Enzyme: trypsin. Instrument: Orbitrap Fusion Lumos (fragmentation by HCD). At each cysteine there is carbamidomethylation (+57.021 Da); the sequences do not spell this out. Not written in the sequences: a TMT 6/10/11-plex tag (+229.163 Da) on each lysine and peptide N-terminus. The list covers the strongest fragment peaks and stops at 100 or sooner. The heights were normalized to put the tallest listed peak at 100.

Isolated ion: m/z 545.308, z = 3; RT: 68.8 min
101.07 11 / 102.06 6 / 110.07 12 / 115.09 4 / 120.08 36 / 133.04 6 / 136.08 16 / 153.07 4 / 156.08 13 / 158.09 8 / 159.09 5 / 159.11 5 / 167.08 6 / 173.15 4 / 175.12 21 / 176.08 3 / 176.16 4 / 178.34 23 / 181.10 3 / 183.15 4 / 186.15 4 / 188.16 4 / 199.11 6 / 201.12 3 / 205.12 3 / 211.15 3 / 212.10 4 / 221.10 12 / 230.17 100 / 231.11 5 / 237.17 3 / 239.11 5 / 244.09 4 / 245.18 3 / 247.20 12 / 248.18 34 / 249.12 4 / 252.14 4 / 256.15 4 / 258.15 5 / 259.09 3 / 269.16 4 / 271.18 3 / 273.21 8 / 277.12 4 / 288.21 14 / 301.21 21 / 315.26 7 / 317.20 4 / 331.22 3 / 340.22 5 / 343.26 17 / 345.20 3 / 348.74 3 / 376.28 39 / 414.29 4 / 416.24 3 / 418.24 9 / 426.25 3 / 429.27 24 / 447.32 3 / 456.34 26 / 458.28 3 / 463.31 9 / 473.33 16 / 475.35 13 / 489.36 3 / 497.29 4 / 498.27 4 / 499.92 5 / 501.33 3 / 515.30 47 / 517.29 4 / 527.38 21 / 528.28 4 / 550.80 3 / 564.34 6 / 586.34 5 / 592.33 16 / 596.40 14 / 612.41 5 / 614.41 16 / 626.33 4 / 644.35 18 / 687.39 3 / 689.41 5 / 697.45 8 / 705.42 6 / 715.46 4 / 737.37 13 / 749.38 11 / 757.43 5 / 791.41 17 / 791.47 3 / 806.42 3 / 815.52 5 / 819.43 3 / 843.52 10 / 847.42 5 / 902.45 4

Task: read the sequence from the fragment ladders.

At charge 3+, a precursor m/z of 545.308 gives a neutral mass of 1632.902 Da.

Take water plus a proton (19.018) as the start and read the y series from the C-terminus:
y1 175.12: +156.10 = R
y3 317.20: +142.08 = tentatively A + A
y4 418.24: +101.04 = T
y5 515.30: +97.06 = P
y6 644.35: +129.05 = E
y7 791.41: +147.06 = F
What is left from the last y ion to MH+: 842.50 = an open gap

We read the b series from the N-terminus, starting from a proton (1.007):
b1 343.26: +342.25 = L/I with the terminal +229.16
b2 456.34: +113.08 = L/I
b3 527.38: +71.04 = A
b4 614.41: +87.03 = S
b5 715.46: +101.05 = T
b6 843.52: +128.06 = Q

So far the sequence reads LLASTQFEPT{142.08}R, with masses in place of the unread parts. L stands for leucine or isoleucine, which have the same mass.

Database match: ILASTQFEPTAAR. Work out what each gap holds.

142.08 Da is AA, whose residues add up to 142.074.
Its calculated mass is 1632.904 Da, and the precursor gives 1632.902.

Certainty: 0.99
Fragment assignments:
101.07	immonium Q
102.06	immonium E
120.08	immonium F
158.09	y1-NH3
175.12	y1
230.17	intact tag
258.15	y5²⁺
315.26	a1
317.20	y3
343.26	b1
418.24	y4
456.34	b2
497.29	y5-H2O
498.27	y5-NH3
515.30	y5
527.38	b3
596.40	b4-H2O
614.41	b4
626.33	y6-H2O
644.35	y6
697.45	b5-H2O
715.46	b5
791.41	y7
815.52	a6
843.52	b6
902.45	y8-NH3